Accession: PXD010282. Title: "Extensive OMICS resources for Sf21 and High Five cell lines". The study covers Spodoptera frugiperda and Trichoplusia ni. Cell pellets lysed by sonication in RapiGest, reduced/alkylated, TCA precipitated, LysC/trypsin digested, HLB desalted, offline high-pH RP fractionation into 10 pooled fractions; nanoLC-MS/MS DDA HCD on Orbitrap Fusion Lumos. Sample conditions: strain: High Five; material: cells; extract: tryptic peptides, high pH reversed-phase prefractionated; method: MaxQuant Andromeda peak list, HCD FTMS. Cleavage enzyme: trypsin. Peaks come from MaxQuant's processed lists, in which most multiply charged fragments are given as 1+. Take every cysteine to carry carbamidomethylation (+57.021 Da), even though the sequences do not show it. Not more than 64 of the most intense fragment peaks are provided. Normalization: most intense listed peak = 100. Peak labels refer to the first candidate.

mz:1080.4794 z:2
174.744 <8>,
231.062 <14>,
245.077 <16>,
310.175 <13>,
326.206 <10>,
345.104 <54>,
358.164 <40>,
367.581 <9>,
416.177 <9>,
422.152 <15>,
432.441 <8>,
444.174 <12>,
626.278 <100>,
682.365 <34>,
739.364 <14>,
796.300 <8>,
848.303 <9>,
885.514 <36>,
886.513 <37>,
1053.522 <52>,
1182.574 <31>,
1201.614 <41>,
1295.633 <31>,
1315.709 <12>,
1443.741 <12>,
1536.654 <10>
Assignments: 310.175 (y2), 626.278 (y6), 739.364 (y7), 1053.522 (y11), 1182.574 (y12), 231.062 (b2), 345.104 (b3), 444.174 (b4), 416.177 (a4), 422.152 (int(CNF))
Putative peptide: DDNVCNFLEGGSLIGGSDYK (confidence 0.90)
Mods: only the fixed ones; Theoretical neutral mass: 2158.9477 Da; Error: -1.6 ppm; Matched intensity: 49%; Bond coverage: 8 of 19; Precursor neutral mass: 2158.944 Da; Order not fixed by the main ion series: C5-L8, G10-L13, G15-D18, Y19-K20